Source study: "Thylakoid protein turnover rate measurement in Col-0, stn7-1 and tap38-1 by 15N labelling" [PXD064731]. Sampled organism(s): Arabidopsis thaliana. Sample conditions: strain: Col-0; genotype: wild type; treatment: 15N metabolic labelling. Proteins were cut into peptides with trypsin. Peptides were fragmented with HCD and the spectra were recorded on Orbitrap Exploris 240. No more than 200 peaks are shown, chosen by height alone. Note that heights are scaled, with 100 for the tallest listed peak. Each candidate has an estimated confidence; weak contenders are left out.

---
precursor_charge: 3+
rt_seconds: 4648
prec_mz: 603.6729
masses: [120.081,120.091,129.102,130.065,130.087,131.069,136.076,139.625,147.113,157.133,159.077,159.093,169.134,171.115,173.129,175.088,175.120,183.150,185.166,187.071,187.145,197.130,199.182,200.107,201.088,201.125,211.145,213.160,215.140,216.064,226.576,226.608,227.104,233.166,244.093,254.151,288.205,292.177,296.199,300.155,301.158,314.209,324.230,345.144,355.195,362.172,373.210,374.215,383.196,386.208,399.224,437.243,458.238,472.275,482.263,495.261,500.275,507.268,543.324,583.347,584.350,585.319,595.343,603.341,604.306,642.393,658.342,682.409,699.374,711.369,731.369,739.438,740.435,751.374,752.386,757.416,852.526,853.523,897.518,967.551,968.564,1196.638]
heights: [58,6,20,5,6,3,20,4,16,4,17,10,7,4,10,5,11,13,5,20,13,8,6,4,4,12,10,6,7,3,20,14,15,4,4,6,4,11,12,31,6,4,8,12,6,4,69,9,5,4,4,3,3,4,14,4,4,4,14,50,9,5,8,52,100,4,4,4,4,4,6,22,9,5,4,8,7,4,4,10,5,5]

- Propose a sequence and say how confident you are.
  DAIVTITQDLGVPLPEK - 0.99

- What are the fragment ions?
  y1 = 147.113, y3 = 373.210, y5 = 583.347, y5^2 = 292.177, y6 = 682.409, y7 = 739.438, y8 = 852.526, y9 = 967.551, b2 = 187.071, b3 = 300.155, b4 = 399.224, b5 = 500.275, y1-H2O = 129.102, y1-NH3 = 130.087, y2-NH3^2 = 130.065, y3-H2O = 355.195, b5-H2O = 482.263, b6-H2O = 595.343, a2 = 159.077, a5 = 472.275, internal VP-CO = 169.134, internal LG = 171.115, internal VT-CO = 173.129, internal PL-CO = 183.150, internal IV-CO = 185.166, internal TI-CO = 187.145, internal VP = 197.130, internal VT = 201.125, internal PL = 211.145, internal IV = 213.160, internal TI = 215.140, internal PE = 227.104, internal QD = 244.093, internal GVP = 254.151, internal IVT-H2O = 296.199, internal IVT = 314.209, internal TQD = 345.144, internal PLPE = 437.243, b3 isotope = 301.158, y3 isotope = 374.215, y5 isotope = 584.350, y7 isotope = 740.435, y8 isotope = 853.523

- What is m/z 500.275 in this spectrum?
  The signal at m/z 500.275 corresponds to b5, namely the first 5 residues (DAIVT), charge 1+.

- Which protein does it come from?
  Protein TAB2 homolog, chloroplastic (ATAB2, Q9SFB3), residues 139 to 155.